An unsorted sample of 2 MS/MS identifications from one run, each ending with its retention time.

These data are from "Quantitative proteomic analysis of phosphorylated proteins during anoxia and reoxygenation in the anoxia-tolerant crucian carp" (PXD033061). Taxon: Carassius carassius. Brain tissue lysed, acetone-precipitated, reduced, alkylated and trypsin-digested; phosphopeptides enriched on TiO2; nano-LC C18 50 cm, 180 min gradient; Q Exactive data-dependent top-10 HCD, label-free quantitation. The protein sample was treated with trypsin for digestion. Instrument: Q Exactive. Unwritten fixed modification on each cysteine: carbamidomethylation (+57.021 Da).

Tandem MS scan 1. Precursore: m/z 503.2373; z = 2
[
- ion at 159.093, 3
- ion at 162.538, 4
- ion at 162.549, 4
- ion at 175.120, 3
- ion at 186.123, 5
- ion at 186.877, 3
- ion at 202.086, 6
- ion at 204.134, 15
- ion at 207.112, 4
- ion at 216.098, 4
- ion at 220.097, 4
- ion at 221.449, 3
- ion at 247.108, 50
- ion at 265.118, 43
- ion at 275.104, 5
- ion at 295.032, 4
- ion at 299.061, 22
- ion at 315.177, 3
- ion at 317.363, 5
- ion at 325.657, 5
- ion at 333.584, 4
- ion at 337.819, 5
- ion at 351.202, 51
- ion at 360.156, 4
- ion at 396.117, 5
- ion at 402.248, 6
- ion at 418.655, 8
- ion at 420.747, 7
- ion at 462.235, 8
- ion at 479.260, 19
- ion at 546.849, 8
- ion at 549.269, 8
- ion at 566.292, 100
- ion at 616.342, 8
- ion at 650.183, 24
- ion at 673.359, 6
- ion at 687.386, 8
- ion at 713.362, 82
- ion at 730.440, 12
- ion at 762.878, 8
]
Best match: EYFSQFGK, probability 0.99
Fragment annotation: 566.292 is y5, 713.362 is y6, 351.202 is y3, 265.118 is a2, 479.260 is y4, 204.134 is y2, 462.235 is y4-NH3, 549.269 is y5-NH3, 186.123 is y2-H2O, 275.104 is b2-H2O, 216.098 is internal-SQ
RT (min): 58.5

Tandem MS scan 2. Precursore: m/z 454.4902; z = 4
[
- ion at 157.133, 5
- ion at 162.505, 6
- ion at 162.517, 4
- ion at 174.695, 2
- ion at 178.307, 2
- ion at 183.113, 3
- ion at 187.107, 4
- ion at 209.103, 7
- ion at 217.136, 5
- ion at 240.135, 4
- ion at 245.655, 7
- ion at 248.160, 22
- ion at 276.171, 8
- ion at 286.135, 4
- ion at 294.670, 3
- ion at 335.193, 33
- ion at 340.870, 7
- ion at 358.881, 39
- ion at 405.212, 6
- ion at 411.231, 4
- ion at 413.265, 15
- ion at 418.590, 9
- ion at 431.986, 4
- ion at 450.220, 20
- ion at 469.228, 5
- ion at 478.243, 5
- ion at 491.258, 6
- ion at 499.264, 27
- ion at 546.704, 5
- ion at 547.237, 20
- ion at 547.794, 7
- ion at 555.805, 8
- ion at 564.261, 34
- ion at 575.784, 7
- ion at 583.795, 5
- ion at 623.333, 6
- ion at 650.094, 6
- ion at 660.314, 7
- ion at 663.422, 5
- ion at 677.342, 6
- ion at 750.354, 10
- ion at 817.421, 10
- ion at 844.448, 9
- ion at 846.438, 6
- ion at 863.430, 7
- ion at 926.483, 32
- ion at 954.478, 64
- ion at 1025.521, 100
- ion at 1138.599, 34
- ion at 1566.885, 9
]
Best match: FKEINNAHAILNDSTK, probability 0.99
Fragment annotation: 1025.521 is b9, 954.478 is b8, 1138.599 is b10, 564.261 is y5, 335.193 is y3, 926.483 is a8, 248.160 is y2, 450.220 is y4, 547.237 is y5-NH3, 817.421 is b7, 844.448 is y8-NH3, 276.171 is b2, 660.314 is y6-NH3, 209.103 is internal-AH, 405.212 is b3, 677.342 is y6, 491.258 is y9-NH3^2, 469.228 is b8-NH3^2, 583.795 is y11-NH3^2
RT (min): 36.3